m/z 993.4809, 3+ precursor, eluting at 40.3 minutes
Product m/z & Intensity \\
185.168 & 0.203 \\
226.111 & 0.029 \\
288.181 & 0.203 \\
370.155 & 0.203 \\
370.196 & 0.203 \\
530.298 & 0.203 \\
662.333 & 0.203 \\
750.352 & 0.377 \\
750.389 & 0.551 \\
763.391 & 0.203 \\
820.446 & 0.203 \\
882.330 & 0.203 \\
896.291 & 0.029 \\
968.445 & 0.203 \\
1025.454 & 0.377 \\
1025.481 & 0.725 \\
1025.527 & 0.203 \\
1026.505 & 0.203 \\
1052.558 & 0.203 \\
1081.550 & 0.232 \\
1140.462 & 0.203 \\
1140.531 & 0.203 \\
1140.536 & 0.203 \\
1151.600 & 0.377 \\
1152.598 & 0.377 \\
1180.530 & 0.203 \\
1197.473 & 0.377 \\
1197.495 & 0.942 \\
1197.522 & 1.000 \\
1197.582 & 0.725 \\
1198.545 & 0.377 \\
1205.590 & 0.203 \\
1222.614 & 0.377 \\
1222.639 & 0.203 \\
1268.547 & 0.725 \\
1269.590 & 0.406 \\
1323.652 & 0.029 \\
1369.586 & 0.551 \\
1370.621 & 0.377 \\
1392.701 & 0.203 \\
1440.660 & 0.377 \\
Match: LVNANNHGLFAATSGAATAGDGSMGYNQIR [0.90]
Mods: none
Monoisotopic mass: 2977.4101 Da
Precursor error: +3.6 ppm
Share of listed intensity explained: 53%
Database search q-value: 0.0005
Order not fixed by the main ion series: L1-H7, G8-A11, S14-A16, S23-M24, G25-Y26, N27-R30
Annotated peaks:
- 530.298: y4
- 750.389: y6
- 968.445: y8
- 1025.481: y9
- 1140.531: y10
- 1197.522: y11
- 1268.547: y12
- 1369.586: y13
- 1440.660: y14
- 763.391: b7
- 1151.600: b11
- 1222.639: b12
- 1323.652: b13
- 662.333: b13²⁺
- 1180.530: y11-NH3
- 1205.590: b12-NH3
- 1392.701: b14-H2O
- 185.168: a2
- 1152.598: b11+i
- 1198.545: y11+i

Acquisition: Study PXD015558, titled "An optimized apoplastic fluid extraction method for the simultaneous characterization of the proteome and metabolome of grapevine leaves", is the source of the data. Species: Vitis vinifera. Enzyme: trypsin. Spectra were acquired on TripleTOF 6600.